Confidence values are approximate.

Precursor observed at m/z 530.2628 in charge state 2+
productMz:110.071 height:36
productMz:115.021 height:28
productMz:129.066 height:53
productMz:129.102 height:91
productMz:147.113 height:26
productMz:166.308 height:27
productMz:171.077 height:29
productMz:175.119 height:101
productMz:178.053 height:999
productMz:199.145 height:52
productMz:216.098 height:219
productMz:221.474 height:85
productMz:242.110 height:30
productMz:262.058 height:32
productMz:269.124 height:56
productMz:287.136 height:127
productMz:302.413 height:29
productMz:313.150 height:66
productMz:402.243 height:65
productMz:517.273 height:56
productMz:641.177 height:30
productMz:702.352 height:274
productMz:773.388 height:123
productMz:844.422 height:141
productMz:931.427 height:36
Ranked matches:
1) TNAAGQDLNR: confident, 99%
Cleavages seen: 6 of 9
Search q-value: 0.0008
Measured neutral mass: 1058.511 Da
Stretches of unproven order: T1-N2, G5-Q6, L8-N9
Assigned peaks: 702.352 = y6 | 216.098 = b2 | 844.422 = y8 | 287.136 = b3 | 773.388 = y7 | 175.119 = y1 | 402.243 = y3 | 269.124 = b3-18 | 517.273 = y4 | 129.066 = int. AG

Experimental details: The digestion used trypsin. The peptides were measured on Orbitrap Fusion. Where isotope peaks gave a fragment's charge, it was converted to its singly charged m/z.